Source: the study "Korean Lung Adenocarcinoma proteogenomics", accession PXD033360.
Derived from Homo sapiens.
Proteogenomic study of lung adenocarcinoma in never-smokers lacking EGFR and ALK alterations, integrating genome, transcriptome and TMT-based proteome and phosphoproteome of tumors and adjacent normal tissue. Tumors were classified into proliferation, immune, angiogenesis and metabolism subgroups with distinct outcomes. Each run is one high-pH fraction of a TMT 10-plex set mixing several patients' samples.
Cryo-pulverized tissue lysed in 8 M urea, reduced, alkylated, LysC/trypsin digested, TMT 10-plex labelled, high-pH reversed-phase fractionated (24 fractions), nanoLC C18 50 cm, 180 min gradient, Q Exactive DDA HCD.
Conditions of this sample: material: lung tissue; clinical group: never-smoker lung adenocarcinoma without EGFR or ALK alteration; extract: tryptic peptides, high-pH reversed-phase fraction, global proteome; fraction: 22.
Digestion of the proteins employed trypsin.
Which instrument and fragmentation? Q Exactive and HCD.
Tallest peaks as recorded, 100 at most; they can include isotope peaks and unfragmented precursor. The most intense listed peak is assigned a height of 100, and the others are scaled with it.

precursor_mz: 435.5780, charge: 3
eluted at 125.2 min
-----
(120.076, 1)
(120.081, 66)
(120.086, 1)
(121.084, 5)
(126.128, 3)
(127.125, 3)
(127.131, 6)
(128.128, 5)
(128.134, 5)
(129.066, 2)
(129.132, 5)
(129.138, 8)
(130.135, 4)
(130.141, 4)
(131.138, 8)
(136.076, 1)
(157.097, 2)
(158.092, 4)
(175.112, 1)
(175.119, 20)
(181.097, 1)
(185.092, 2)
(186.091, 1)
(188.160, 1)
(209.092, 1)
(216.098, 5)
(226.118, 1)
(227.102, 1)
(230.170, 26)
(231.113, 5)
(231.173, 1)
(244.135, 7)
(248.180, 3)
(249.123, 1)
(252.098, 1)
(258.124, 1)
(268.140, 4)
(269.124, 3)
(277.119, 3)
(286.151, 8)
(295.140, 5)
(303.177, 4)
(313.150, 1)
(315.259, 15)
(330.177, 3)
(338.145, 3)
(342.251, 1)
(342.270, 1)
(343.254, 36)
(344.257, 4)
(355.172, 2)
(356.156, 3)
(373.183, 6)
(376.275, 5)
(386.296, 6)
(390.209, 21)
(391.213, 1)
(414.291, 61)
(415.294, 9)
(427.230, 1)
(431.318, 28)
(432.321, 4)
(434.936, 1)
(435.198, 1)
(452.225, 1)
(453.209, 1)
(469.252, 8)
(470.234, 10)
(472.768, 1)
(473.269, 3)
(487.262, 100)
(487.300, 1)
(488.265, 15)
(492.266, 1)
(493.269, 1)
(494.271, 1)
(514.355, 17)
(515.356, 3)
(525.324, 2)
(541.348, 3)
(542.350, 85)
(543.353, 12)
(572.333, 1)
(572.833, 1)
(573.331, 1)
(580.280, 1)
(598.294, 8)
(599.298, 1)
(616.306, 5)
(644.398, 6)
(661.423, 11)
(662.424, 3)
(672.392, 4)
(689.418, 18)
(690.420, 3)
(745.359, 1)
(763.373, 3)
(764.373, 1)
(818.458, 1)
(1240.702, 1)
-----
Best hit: (tmt)-LAQFEPSQR - very high, 99%
Explained intensity: 87%
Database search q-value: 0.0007
Precursor neutral mass: 1303.712 Da
Fragment ions: y1 +R 175.119 | y2 +Q 303.177 | y3 +S 390.209 | y4 +P 487.262 | y4++ 244.135 | y5 +E 616.306 | y6 +F 763.373 | b1 +(tmt)-L 343.254 | b2 +A 414.291 | b3 +Q 542.350 | b4 +F 689.418 | b5 +E 818.458 | y1-NH3 158.092 | y2-NH3 286.151 | y3-NH3 373.183 | y4-H2O 469.252 | y4-NH3 470.234 | y5-H2O 598.294 | y6-H2O 745.359 | b3-NH3 525.324 | b4-NH3 672.392 | a1 315.259 | a2 386.296 | a3 514.355 | a4 661.423 | PS-CO internal 157.097 | PS internal 185.092 | EP-H2O internal 209.092 | SQ internal 216.098 | EP internal 227.102 | FE-CO internal 249.123 | FE internal 277.119 | PSQ-H2O internal 295.140 | PSQ internal 313.150 | imm. F 120.081 | cleaved tag 230.170 | reporter ion 126.128 | reporter ion 127.125 | reporter ion 127.131 | reporter ion 128.128 | reporter ion 128.134 | reporter ion 129.132 | reporter ion 129.138 | reporter ion 130.135 | reporter ion 130.141 | reporter ion 131.138 | imm. F M+1 121.084 | cleaved tag M+1 231.173 | b1 M+1 344.257 | y3 M+1 391.213 | b2 M+1 415.294 | y4 M+1 488.265 | a3 M+1 515.356 | b3 M+1 543.353 | y5-H2O M+1 599.298 | a4 M+1 662.424 | b4 M+1 690.420 | y6 M+1 764.373